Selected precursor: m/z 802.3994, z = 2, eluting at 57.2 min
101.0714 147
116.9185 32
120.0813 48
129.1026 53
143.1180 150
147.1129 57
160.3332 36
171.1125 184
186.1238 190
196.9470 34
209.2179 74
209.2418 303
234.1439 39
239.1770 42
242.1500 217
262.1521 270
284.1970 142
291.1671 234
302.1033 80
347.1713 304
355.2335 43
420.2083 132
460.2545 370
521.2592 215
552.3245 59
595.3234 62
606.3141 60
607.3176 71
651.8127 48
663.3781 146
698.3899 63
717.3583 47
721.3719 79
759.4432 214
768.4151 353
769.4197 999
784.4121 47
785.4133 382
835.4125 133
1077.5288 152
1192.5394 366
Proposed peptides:
* GLLQDNQNSLTEGSK | very strong, 99%
Formula: C65H110N20O27
Monoisotopic mass: 1602.7849 Da
Precursor mass error: -0.4 ppm
Matched intensity: 33%
Bond coverage: 11 of 14
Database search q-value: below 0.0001
Protein match: Type VII secretion protein EsaA (BSQ49_01720, A0A3Q8CC76)
Position in protein: 234-248
Species: Liquorilactobacillus hordei
Observed mass: 1602.784 Da
Stretches of unproven order: G1-L2, N6-Q7, S9-L10
Matched peaks: immonium Q (101.0714); y1-H2O (129.1026); a2 (143.1180); y1 (147.1129); b2 (171.1125); y2 (234.1439); b3 (284.1970); y3 (291.1671); LLQ internal (355.2335); y4 (420.2083); y5 (521.2592); y13++ (717.3583); y7 (721.3719); y8 (835.4125); y10 (1077.5288); y11 (1192.5394)

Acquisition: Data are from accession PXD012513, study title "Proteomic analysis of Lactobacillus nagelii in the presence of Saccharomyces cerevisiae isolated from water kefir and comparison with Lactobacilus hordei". Sample conditions: organism: Liquorilactobacillus hordei; strain: TMW 1.1822; material: whole culture cells; treatment: none (single culture); time: 10 hour; medium: water kefir medium. enzyme=trypsin. Instrument used: Q Exactive HF. Fragmentation used: HCD.